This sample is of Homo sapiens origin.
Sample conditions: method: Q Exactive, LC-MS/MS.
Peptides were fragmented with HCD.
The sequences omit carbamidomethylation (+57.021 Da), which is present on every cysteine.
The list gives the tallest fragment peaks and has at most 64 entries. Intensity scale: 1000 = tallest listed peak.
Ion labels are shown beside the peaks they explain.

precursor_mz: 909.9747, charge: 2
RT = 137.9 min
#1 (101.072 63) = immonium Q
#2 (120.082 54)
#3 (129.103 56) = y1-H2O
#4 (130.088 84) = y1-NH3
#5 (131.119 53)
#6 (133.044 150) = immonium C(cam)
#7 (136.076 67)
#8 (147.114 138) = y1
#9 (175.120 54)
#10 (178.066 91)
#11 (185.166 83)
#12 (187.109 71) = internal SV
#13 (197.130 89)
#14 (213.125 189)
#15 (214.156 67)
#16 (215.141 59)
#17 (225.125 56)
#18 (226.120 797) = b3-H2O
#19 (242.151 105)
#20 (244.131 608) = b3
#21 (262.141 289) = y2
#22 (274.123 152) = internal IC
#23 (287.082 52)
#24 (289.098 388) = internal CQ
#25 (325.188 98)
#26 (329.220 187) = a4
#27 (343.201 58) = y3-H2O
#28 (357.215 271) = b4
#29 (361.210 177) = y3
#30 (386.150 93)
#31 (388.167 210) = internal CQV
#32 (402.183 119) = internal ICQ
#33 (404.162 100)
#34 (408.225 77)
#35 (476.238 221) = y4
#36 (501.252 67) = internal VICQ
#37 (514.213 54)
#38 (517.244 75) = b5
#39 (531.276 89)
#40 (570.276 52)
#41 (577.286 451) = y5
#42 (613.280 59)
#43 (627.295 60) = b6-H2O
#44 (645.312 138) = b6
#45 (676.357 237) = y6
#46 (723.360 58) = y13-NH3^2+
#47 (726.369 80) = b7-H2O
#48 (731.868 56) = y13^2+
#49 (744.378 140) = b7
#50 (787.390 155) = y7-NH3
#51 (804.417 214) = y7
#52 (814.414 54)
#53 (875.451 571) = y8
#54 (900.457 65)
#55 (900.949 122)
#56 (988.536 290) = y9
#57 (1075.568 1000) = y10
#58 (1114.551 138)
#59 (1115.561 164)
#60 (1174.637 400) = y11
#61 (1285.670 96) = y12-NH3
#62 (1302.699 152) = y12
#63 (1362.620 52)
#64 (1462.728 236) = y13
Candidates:
1) GSVICQVSLAQVTDVDK	very strong
Mods: only the fixed ones
Calculated monoisotopic mass: 1817.9193 Da
Error: +8.5 ppm
Order not shown by the fragments: G1-V3